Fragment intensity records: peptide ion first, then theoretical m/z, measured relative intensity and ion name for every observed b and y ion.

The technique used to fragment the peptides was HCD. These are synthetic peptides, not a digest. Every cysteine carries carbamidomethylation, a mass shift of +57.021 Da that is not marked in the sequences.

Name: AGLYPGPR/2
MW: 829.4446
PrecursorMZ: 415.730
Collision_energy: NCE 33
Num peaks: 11
129.0659 3 b(2)
175.1190 11 y(1)
213.6266 10 y(4)^2+
242.1499 15 b(3)
272.1717 2 y(2)
295.1583 2 y(5)^2+
329.1932 7 y(3)
426.2459 100 y(4)
589.3093 25 y(5)
702.3933 4 y(6)
759.4148 7 y(7)

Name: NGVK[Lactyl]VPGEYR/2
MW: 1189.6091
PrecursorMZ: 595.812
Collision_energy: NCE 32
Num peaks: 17
136.0737 28 imm. Y
172.0717 29 b(2)
175.1190 21 y(1)
271.1401 32 b(3)
334.1923 1 b(6)^2+
338.1823 15 y(2)
360.6874 1 y(6)^2+
467.2249 4 y(3)
471.2562 25 b(4)
524.2463 3 y(4)
570.3246 4 b(5)
621.2991 100 y(5)
667.3774 1 b(6)
720.3675 35 y(6)
853.4414 1 b(8)
920.4836 51 y(7)
1019.5520 4 y(8)

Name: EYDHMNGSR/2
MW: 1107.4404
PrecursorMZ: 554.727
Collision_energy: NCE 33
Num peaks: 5
175.1190 100 y(1)
262.1510 30 y(2)
319.1725 79 y(3)
408.1401 18 b(3)
424.1556 26 b(7)^2+

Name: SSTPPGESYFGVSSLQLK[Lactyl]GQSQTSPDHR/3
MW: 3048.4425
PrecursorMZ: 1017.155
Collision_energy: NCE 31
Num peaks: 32
175.0713 21 b(2)
175.1190 67 y(1)
276.1190 5 b(3)
312.1779 94 y(2)
464.2176 8 y(8)^2+
470.2245 12 b(5)
524.2576 95 y(4)
556.7576 31 y(10)^2+
611.2896 67 y(5)
656.2886 12 b(7)
656.8157 24 y(11)^2+
712.3373 51 y(6)
743.3206 12 b(8)
777.3870 33 y(13)^2+
833.9290 10 y(14)^2+
840.3959 25 y(7)
906.3840 6 b(9)
999.0060 20 y(18)^2+
1055.4865 9 y(9)
1072.5402 26 y(19)^2+
1112.5079 100 y(10)
1154.0718 32 y(20)^2+
1197.5879 32 y(21)^2+
1290.6199 16 y(23)^2+
1312.6240 39 y(11)
1339.1462 72 y(24)^2+
1387.6726 27 y(25)^2+
1425.7081 12 y(12)
1481.7125 3 y(27)^2+
1553.7666 14 y(13)
1737.8330 4 b(17)
1840.9148 5 y(16)

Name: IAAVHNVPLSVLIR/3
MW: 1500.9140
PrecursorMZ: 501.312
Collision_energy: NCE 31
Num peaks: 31
175.1190 23 y(1)
185.1284 43 b(2)
201.1472 1 y(3)^2+
250.6814 2 y(4)^2+
256.1656 5 b(3)
288.2030 7 y(2)
294.1974 1 y(5)^2+
303.6715 26 b(6)^2+
353.2057 20 b(7)^2+
399.2658 23 y(7)^2+
401.2871 30 y(3)
401.7321 9 b(8)^2+
492.2929 9 b(5)
500.3555 28 y(4)
551.3244 1 b(11)^2+
574.3510 26 y(10)^2+
587.3875 96 y(5)
606.3358 22 b(6)
623.8851 7 y(11)^2+
659.4037 12 y(12)^2+
694.9222 23 y(13)^2+
700.4716 29 y(6)
705.4042 51 b(7)
797.5244 100 y(7)
802.4570 2 b(8)
896.5928 9 y(8)
915.5411 9 b(9)
1002.5731 2 b(10)
1010.6357 20 y(9)
1101.6415 1 b(11)
1147.6946 5 y(10)

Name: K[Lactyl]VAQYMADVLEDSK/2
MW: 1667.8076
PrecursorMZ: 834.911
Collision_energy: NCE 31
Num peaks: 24
147.1128 31 y(1)
234.1448 40 y(2)
300.1918 100 b(2)
349.1718 26 y(3)
371.2289 60 b(3)
478.2144 52 y(4)
499.2875 26 b(4)
504.2393 7 y(9)^2+
539.7655 3 b(9)^2+
591.2985 46 y(5)
662.3508 16 b(5)
690.3668 32 y(6)
793.3913 4 b(6)
805.3938 27 y(7)
864.4284 2 b(7)
876.4309 36 y(8)
979.4553 5 b(8)
1007.4714 39 y(9)
1078.5238 1 b(9)
1170.5347 38 y(10)
1191.6078 4 b(10)
1298.5933 7 y(11)
1369.6304 59 y(12)
1468.6989 1 y(13)